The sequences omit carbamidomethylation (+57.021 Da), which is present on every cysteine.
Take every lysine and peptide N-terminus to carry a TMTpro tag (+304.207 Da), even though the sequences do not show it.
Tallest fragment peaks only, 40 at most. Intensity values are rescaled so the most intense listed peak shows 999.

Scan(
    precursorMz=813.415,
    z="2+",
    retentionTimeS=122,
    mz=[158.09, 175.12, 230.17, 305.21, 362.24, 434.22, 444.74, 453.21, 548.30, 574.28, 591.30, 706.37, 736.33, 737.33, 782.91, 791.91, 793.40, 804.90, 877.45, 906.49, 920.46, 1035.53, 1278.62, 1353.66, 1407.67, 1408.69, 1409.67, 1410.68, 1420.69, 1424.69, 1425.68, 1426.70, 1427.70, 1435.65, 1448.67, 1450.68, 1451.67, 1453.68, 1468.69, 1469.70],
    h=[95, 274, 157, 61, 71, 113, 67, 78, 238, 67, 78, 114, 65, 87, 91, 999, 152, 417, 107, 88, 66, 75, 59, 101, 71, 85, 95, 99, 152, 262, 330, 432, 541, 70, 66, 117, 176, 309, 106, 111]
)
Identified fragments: y1-NH3 158.09, y1 175.12, tag ion 305.21, b1 362.24, y3 434.22, y4-NH3 574.28, y4 591.30, b4 706.37, b5 793.40, precursor-NH3++ 804.90, b6 906.49, y7 920.46, b7 1035.53
Ranked matches:
* GTNESLER(cit)QMR (prob. 90%)
Molecular formula: C59[13C]7H113N19[15N]2O24S
Bond coverage: 7 of 10
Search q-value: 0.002
Order not shown by the fragments: T2-E4, Q9-M10

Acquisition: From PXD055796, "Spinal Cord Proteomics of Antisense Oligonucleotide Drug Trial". The sample analysed here came from Homo sapiens. Experimental condition: run type: fraction series; material: spinal cord tissue; extract: high-pH reversed-phase peptide fraction; fraction: 43. The proteins had been digested by trypsin. Instrument: Orbitrap Astral; fragmentation: HCD.